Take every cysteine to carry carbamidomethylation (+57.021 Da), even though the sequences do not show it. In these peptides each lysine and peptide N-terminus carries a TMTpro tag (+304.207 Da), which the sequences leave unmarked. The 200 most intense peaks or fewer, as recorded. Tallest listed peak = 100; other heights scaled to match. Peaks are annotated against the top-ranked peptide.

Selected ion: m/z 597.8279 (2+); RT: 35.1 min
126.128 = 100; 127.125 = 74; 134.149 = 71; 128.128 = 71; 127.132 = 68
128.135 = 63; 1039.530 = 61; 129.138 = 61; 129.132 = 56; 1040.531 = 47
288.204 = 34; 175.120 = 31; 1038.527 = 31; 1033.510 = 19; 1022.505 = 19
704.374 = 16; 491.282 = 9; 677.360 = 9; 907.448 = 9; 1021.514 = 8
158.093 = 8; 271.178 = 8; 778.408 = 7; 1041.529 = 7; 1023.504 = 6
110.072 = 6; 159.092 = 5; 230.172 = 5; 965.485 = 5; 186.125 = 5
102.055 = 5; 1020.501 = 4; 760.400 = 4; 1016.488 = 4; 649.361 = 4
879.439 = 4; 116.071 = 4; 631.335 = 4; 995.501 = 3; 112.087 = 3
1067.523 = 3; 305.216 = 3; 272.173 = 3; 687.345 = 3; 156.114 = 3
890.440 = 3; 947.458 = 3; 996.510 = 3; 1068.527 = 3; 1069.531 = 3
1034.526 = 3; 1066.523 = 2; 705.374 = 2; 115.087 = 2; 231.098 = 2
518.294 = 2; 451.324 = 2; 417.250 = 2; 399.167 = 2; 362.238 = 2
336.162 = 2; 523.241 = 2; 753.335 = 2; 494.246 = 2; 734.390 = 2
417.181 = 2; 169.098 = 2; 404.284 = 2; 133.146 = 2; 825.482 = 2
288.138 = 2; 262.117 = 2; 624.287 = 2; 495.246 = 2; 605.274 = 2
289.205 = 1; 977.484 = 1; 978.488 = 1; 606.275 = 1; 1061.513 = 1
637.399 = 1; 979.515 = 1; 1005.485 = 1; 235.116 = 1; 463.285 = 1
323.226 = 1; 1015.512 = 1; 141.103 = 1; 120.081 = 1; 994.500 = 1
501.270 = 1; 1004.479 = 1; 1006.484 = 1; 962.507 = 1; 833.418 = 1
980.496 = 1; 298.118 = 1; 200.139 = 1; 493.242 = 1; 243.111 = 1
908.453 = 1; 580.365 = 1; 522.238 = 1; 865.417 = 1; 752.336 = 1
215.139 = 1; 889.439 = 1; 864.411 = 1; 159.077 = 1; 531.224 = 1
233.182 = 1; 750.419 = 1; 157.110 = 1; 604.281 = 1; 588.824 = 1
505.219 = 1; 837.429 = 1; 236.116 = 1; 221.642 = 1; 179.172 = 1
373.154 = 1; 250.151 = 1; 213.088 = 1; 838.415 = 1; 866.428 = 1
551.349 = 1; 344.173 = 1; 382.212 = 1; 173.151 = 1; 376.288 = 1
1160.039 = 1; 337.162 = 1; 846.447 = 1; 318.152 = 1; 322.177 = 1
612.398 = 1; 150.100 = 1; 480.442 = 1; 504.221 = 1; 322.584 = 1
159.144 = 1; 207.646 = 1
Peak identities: imm(E) (102.055), imm(R-NH3) (112.087), reporter (126.128), reporter (127.125), reporter (127.132), reporter (128.128), reporter (128.135), reporter (129.132), reporter (129.138), reporter (133.146), reporter (134.149), y1-H2O (157.110), y1-NH3 (158.093), imm(W) (159.092), y1 (175.120), y2-NH3 (271.178), y2 (288.204), y2 13C (289.205), whole tag (305.216), y5-NH3²⁺ (344.173), b1 (362.238), int(EWT-H2O) (399.167), int(EWT) (417.181), y3 (417.250), a2 (463.285), b2 (491.282), y4-NH3 (501.270), y4 (518.294), parent-H2O²⁺ (588.824), a3 (649.361), b3 (677.360), y5-NH3 (687.345), y5 (704.374), y5 13C (705.374), b4-H2O (760.400), b4 (778.408), y6 (833.418), b5-H2O (889.439), b5 (907.448), b5 13C (908.453)
Plausible peptides:
- GEWTELR [99%]
Modifications: only the fixed ones | Chemical formula: C47[13C]7H84N12[15N]2O16 | Precursor error: +3.9 ppm | Explained intensity: 67% | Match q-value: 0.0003 | Organism: Mus musculus | Order taken from the database: none

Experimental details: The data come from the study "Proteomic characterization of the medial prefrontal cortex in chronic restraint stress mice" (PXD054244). The analysed material came from Mus musculus. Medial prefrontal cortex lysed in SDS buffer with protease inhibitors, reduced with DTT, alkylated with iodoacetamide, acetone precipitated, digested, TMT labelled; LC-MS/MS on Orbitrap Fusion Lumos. Sample conditions: material: medial prefrontal cortex. Enzymatic digestion was performed using trypsin. The spectra were recorded on Orbitrap Fusion Lumos.